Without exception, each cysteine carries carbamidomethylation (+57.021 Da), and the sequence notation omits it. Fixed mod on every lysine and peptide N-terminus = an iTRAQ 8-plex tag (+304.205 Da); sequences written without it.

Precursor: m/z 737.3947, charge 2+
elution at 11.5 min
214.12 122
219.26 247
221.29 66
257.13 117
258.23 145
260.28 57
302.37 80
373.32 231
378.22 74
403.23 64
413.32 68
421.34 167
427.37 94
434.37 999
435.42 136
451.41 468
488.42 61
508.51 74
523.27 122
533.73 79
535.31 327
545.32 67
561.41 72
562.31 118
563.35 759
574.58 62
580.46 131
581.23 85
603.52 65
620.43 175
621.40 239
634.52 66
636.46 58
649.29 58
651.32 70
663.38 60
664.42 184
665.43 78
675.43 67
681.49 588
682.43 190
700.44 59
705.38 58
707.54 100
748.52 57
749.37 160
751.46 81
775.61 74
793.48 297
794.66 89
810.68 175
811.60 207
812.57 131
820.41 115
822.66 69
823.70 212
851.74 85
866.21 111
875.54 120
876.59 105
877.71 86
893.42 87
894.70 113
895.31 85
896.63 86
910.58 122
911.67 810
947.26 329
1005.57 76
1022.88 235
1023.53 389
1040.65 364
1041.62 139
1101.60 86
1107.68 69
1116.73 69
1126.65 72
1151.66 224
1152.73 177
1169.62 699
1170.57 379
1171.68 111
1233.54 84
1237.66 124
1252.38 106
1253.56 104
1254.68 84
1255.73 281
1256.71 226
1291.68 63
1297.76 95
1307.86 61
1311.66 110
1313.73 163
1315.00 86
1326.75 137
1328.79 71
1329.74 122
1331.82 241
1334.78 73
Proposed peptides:
1. EETETEK (prob. 99%)
PTMs: only the fixed ones
Error: -4.8 ppm
Explained intensity: 39%
Bond coverage: 6 of 6
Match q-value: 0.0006
Protein: Proteasome activator complex subunit 4 (Psme4, A0A0G2KAX0)
Position in protein: 590-596
Residues the ladder does not order: none
Fragment assignments: b1 434.37; b1 M+1 435.42; y1 451.41; a2 535.31; b2-18 545.32; b2 563.35; y2 580.46; a3 636.46; b3 664.42; b3 M+1 665.43; y3 681.49; y3 M+1 682.43; b4 793.48; b4 M+1 794.66; y4 810.68; y5 911.67; b6-18 1005.57; b6 1023.53; y6 1040.65; y6 M+1 1041.62

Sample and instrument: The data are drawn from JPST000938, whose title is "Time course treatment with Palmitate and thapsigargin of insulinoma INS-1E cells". Organism: Rattus rattus. Recorded for this sample: material: INS-1E insulinoma cells; strain: INS-1E. Proteolysis: trypsin. Instrument: LTQ Orbitrap Velos (fragmentation by CID). Fragments were measured at unit resolution, so match them within 0.5 m/z.